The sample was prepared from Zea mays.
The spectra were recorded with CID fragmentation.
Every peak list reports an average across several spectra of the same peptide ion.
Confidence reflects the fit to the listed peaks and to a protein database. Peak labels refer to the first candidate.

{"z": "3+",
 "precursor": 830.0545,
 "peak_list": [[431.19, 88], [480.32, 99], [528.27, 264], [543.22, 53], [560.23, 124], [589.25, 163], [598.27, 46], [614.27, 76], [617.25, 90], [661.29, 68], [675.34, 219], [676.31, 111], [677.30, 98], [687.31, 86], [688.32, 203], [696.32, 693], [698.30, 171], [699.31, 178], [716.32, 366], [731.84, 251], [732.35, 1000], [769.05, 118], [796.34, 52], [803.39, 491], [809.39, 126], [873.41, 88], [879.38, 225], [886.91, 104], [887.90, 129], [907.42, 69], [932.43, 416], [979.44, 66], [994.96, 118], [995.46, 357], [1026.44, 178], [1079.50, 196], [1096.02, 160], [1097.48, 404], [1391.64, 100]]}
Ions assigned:
ion	m/z
y5	528.27
y6	675.34
y7	732.35
y8	803.39
y9	932.43
y10	1079.50
y13	1391.64
y13(2+)	696.32
y14(2+)	731.84
y16(2+)	886.91
b4	431.19
b5	560.23
b6	617.25
b7	716.32
b8	879.38
b9	1026.44
b10	1097.48
y13-H2O(2+)	687.31
b7-H2O	698.30
a6	589.25
a7	688.32
Putative peptide: GMLEEGVYFAPSQFEAGFTSLAH
P(correct): 0.99
Lower-ranked matches: -
PTMs: none; Formula: C114H162N26O35S; Intensity explained: 74%; Bond coverage: 13 of 22; Residues the ladder does not order: G1-E4, P11-Q13, T19-H23